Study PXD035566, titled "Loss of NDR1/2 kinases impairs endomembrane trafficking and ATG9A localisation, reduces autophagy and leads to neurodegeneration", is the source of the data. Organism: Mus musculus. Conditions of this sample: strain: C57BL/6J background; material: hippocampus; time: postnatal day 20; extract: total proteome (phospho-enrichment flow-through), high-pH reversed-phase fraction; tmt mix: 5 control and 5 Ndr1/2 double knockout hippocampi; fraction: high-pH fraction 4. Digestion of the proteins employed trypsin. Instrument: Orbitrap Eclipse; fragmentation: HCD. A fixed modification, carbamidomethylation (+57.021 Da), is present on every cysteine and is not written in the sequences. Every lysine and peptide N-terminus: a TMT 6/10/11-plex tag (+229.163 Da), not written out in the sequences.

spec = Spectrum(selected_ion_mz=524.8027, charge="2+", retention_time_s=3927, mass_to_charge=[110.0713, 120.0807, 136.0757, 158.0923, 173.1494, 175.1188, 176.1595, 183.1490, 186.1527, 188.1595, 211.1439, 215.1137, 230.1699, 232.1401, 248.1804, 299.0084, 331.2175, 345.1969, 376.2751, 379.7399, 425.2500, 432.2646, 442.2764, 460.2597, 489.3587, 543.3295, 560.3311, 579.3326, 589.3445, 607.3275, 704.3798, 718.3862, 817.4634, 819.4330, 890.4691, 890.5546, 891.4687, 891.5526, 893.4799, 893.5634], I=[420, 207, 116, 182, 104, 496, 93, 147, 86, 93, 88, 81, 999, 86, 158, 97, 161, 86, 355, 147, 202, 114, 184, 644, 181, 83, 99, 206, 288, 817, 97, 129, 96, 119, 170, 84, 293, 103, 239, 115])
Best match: TEFPLGR
ID confidence: 99%
Elemental formula: C45[13C]4H78N11[15N]O13
Calculated mass: 1047.5916 Da
Precursor error: -0.7 ppm
Intensity explained: 62%
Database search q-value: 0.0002
Source protein: Matrilin-4 (Matn4, O89029)
Measured neutral mass: 1047.591 Da
Annotated peaks:
120.0807  imm. F
158.0923  y1-NH3
175.1188  y1
183.1490  internal-PL-CO
211.1439  internal-PL
215.1137  y2-NH3
230.1699  tag ion
232.1401  y2
331.2175  b1
425.2500  y4-NH3
432.2646  a2
442.2764  y4
460.2597  b2
579.3326  a3
589.3445  y5
607.3275  b3
704.3798  b4
718.3862  y6
817.4634  b5